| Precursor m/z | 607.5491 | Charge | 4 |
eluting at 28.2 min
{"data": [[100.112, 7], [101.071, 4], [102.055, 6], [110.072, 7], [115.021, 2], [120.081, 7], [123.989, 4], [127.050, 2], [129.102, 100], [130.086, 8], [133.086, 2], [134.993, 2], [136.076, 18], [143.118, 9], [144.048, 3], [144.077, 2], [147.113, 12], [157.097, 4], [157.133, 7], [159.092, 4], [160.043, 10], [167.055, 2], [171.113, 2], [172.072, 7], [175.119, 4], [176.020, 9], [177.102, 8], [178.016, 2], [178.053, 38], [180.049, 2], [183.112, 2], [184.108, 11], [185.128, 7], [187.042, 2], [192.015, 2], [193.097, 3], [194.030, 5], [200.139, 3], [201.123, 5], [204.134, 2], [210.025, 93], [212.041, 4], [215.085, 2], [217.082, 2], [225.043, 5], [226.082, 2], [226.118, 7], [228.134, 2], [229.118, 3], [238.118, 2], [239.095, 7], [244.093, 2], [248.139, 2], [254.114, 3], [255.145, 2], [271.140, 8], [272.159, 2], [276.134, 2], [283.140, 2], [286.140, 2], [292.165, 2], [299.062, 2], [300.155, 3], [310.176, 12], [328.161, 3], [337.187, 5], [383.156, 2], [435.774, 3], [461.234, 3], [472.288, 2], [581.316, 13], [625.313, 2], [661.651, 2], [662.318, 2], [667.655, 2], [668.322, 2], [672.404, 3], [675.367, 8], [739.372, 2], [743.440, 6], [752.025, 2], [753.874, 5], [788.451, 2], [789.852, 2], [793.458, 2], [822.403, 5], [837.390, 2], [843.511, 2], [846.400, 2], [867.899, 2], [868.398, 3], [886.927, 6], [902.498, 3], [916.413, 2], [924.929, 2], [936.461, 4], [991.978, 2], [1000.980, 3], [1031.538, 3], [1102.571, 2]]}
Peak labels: 129.102 (a1), 136.076 (immonium Y), 581.316 (y9++), 147.113 (y1), 310.176 (y2), 271.140 (b2), 130.086 (y1-NH3), 110.072 (immonium H), 886.927 (y14++), 102.055 (immonium E), 822.403 (y13++), 753.874 (y12++), 101.071 (immonium Q), 157.097 (b1), 936.461 (y15++), 1000.980 (y16++), 254.114 (b2-NH3), 328.161 (b3), 667.655 (y16+++), 286.140 (internal-GVE), 292.165 (y2-H2O), 739.372 (internal-PREEVQ), 991.978 (y16-H2O++)
Top hit: [Carbamidomethyl]-VNGVEVEHSEEPREEVQIYK (0.80)
Neutral mass: 2426.167 Da

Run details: Source species: Macrostomum lignano. Sample conditions: strain: DV1; material: adhesive footprints. Digested with trypsin. Note that the data were acquired on Q Exactive with HCD fragmentation.